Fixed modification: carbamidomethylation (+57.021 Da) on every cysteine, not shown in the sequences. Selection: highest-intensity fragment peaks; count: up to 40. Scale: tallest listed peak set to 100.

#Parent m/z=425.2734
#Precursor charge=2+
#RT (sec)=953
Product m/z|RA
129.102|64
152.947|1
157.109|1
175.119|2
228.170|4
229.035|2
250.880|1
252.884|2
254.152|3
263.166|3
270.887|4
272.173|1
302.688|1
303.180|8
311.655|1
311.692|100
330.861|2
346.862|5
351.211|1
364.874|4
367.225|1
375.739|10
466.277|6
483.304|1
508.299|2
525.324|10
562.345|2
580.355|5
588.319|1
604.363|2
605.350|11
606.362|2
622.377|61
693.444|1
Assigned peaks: 311.692 y5²⁺, 622.377 y5, 605.350 y5-NH3, 375.739 y6²⁺, 525.324 y4, 303.180 y5-NH3²⁺, 228.170 b2, 263.166 y4²⁺, 175.119 y1, 508.299 y4-NH3, 157.109 y1-H2O, 351.211 int(PPR), 272.173 y2, 367.225 y6-NH3²⁺
Candidate peptides: {"VKPPRPR": "near certain, 98%"}
Modified residues: none
Chemical formula: C38H68N14O8
Monoisotopic mass: 848.5345 Da
Mass error: -2.6 ppm
Explained intensity: 66%
Bonds covered: 5 of 6
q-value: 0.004
Taxon: Homo sapiens
Order not fixed by the main ion series: P4-R5

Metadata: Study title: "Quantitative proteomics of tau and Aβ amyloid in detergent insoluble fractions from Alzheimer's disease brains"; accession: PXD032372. Organism: Homo sapiens. Digestion: trypsin. Fragmentation: HCD; instrument: Orbitrap Eclipse.